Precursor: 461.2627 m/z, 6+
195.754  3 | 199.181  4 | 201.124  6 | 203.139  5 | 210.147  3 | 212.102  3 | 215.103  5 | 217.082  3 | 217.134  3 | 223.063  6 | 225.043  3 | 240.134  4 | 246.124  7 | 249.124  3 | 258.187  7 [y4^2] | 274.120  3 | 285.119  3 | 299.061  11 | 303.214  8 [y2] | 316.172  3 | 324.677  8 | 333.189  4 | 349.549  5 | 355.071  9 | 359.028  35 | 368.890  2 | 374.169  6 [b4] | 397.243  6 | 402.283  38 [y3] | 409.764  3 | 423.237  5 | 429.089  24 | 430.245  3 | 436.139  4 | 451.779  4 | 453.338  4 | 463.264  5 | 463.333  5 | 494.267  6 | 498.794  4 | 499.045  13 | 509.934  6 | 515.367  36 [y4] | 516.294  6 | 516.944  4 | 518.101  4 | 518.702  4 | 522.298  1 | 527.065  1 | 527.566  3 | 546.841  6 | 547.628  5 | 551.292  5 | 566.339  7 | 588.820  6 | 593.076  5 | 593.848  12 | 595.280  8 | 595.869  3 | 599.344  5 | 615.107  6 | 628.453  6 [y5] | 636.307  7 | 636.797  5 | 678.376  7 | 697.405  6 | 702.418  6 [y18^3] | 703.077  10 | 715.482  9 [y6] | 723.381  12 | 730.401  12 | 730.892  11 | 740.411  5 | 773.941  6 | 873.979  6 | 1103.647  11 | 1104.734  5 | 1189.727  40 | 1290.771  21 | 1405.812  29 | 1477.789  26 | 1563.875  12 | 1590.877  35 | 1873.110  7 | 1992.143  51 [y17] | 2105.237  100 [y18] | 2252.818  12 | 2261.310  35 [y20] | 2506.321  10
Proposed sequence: ASNTQGVLGEQGRRIHELTSLIVKR
Probability correct: 90%
Lower-ranked matches: nothing close
Formula: C117H204N40O37; Precursor mass error: +0.5 ppm; Share of listed intensity explained: 33%; Bonds covered: 9 of 24; Protein: Small ribosomal subunit protein uS3 (RPS3, A0A1D8PSV5); Observed mass: 2761.533 Da; Order taken from the database: A1-T4, G6-V7, G9-T19, K24-R25

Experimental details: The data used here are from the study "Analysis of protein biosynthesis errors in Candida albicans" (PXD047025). Organism(s): Candida albicans. The study develops mass spectrometry and bioinformatics pipelines to detect low-level amino acid misincorporation across the Candida albicans proteome. It compares a wild-type strain with an engineered strain that misincorporates leucine at high levels at CUG codons. Each lysate was split into 8 gel fractions, and the fractions were reinjected using exclusion lists. Sample details: strain: T0; genotype: wild type; material: cells; medium: YPD; time: exponential phase (OD 1.0-1.5). The protein sample was treated with trypsin for digestion. Data acquired on Q Exactive.